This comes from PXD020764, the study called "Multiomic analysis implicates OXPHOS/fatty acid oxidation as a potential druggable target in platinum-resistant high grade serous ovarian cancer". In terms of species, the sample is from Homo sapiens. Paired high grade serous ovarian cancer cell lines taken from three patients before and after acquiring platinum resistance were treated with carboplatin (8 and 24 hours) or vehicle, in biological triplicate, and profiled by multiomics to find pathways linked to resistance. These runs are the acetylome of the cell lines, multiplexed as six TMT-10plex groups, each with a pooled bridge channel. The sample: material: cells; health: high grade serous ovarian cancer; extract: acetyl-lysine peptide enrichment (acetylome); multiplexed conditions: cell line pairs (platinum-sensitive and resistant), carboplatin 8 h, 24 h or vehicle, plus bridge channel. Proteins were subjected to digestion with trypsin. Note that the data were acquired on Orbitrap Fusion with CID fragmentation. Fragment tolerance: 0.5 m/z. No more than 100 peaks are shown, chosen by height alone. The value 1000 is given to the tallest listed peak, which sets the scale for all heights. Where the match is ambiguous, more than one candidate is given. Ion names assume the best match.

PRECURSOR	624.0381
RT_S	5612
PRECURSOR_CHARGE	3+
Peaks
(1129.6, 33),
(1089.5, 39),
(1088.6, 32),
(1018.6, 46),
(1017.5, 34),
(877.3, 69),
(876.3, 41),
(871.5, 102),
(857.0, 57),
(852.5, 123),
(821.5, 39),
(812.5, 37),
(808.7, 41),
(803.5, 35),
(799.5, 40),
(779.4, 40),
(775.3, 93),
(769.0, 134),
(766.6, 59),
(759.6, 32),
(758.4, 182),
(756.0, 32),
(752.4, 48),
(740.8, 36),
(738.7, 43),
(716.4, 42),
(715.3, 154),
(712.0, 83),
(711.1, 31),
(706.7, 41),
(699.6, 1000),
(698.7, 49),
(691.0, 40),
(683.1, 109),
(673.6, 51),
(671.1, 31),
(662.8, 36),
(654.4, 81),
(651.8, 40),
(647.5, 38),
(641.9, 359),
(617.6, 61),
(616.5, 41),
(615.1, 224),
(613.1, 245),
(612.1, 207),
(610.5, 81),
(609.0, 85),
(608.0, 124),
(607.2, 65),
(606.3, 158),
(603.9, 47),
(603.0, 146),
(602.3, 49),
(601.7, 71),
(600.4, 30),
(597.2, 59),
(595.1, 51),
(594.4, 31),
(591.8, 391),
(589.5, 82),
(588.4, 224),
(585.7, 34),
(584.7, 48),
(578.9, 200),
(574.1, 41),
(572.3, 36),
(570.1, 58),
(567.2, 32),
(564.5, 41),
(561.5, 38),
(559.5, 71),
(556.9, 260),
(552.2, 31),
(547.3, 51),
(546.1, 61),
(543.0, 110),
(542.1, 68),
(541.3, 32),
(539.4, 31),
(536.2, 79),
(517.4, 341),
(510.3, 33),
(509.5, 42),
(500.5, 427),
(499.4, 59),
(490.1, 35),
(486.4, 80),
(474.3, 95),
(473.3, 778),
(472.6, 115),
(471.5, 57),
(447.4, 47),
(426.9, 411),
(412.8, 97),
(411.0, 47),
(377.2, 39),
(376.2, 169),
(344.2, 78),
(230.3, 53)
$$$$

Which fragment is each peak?
376.2: y1 | 473.3: y2 | 588.4: y3 | 758.4: y4 | 871.5: y5 | 1018.6: y6 | 651.8: y8²⁺ | 715.3: b4 | 852.5: b5 | 426.9: b5²⁺ | 500.5: b6²⁺ | 556.9: b7²⁺ | 641.9: b8²⁺ | 699.6: b9²⁺ | 377.2: y1 M+1 | 474.3: y2 M+1 | 589.5: y3 M+1 | 716.4: b4 M+1 | 759.6: y4 M+1

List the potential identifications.
[+229.1629]-IQPFHFIK[+42.0106]DPK[+229.1629]
How sure: high

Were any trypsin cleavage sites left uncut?
None present.

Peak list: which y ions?
y1, y2, y3, y4, y5, y6 and y8.

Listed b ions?
b4, b5, b6, b7, b8 and b9.

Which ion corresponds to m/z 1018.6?
Assignment for m/z 1018.6: y6, i.e. the last 6 residues (FIKDPK), charge 1+.